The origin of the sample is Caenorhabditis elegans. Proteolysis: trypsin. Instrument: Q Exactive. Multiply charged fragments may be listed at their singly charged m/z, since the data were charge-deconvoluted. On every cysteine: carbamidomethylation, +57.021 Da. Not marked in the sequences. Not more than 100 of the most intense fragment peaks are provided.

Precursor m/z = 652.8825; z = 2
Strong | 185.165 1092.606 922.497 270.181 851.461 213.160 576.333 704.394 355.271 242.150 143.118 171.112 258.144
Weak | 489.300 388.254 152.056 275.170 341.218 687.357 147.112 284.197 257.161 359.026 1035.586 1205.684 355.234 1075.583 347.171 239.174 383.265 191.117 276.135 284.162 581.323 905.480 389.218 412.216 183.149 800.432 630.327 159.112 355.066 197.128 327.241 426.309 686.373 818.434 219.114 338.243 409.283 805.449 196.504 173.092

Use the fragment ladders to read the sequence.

Precursor m/z 652.8825, charge 2+, neutral mass 1303.750 Da.

For the y series, read from the C-terminus and start from water plus a proton (19.018):
y1 147.112: +128.094 = K
y2 275.170: +128.058 = Q
y3 388.254: +113.084 = L/I
y4 489.300: +101.046 = T
y5 576.333: +87.033 = S
y6 704.394: +128.061 = Q
y7 851.461: +147.067 = F
y8 922.497: +71.036 = A
y9 1035.586: +113.089 = L/I
y10 1092.606: +57.020 = G
y11 1205.684: +113.078 = L/I
Final y -> MH+: 99.07 = V

b ladder (N-terminus first), start = proton (1.007):
b2 213.160: +212.153 = perhaps L/I + V (order unknown)
b3 270.181: +57.021 = G
b4 383.265: +113.084 = L/I

It matches VLGLAFQSTLQK, which is 1303.750 Da by calculation. These steps cannot tell L from I.

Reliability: confident
Ion assignments: {"147.112": "y1", "275.170": "y2", "388.254": "y3", "489.300": "y4", "576.333": "y5", "704.394": "y6", "851.461": "y7", "922.497": "y8", "1035.586": "y9", "1092.606": "y10", "1205.684": "y11", "213.160": "b2", "270.181": "b3", "383.265": "b4", "257.161": "y2-H2O", "258.144": "y2-NH3", "905.480": "y8-NH3", "1075.583": "y10-NH3", "185.165": "a2", "355.271": "a4", "143.118": "internal-LG-CO", "171.112": "internal-LG", "191.117": "internal-AF-CO", "219.114": "internal-AF", "242.150": "internal-LQ", "276.135": "internal-FQ", "284.197": "internal-LGL", "347.171": "internal-AFQ", "355.234": "internal-LGLA", "389.218": "internal-GLAF"}